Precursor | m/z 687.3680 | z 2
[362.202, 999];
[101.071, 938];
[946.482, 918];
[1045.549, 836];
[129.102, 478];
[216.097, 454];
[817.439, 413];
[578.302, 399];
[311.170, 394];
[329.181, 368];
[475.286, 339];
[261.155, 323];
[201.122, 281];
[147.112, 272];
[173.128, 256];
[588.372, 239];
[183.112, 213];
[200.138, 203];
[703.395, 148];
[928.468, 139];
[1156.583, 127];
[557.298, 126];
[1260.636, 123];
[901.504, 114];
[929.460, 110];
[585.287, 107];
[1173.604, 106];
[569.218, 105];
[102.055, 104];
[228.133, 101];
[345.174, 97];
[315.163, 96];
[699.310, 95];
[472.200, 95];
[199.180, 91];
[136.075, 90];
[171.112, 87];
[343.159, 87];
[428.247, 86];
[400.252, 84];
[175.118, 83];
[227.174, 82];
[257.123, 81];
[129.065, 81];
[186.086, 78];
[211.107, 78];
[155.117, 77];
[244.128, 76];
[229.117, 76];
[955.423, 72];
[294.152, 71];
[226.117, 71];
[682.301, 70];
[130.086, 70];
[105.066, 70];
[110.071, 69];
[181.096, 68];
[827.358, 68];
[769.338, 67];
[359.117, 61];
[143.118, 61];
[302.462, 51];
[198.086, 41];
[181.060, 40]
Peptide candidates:
#1 LSQVENDLITNK, 99%
PTMs: none; Formula: C58H100N16O22; Mass error: +1.2 ppm; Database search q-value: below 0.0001; Source protein: Tropomyosin-1 (100113505, A0A7M7TD49); Position in protein: 50-61; Precursor neutral mass: 1372.721 Da
Peak assignments: 101.071: Imm-Q, 102.055: Imm-E, 129.102: y1-H2O, 130.086: y1-NH3, 147.112: y1, 173.128: a2, 183.112: b2-H2O, 198.086: internal SQ-H2O, 199.180: internal LI-CO, 200.138: internal QV-CO, 201.122: b2, 211.107: internal VE-H2O, 216.097: internal SQ, 227.174: internal LI, 228.133: internal QV, 229.117: internal VE, 244.128: y2-NH3, 261.155: y2, 311.170: b3-H2O, 315.163: internal SQV, 329.181: b3, 343.159: internal VEN, 345.174: y3-NH3, 359.117: internal END, 362.202: y3, 400.252: a4, 428.247: b4, 472.200: internal ENDL, 475.286: y4, 578.302: y10-H2O^2, 588.372: y5, 703.395: y6, 769.338: b7-NH3, 817.439: y7, 928.468: y8-H2O, 929.460: y8-NH3, 946.482: y8, 1045.549: y9, 1156.583: y10-NH3, 1173.604: y10, 1260.636: y11

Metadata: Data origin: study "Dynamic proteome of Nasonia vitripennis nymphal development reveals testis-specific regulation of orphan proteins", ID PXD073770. The sample derives from Nasonia vitripennis. Peptides were generated by digestion with trypsin. Acquisition instrument: Q Exactive HF.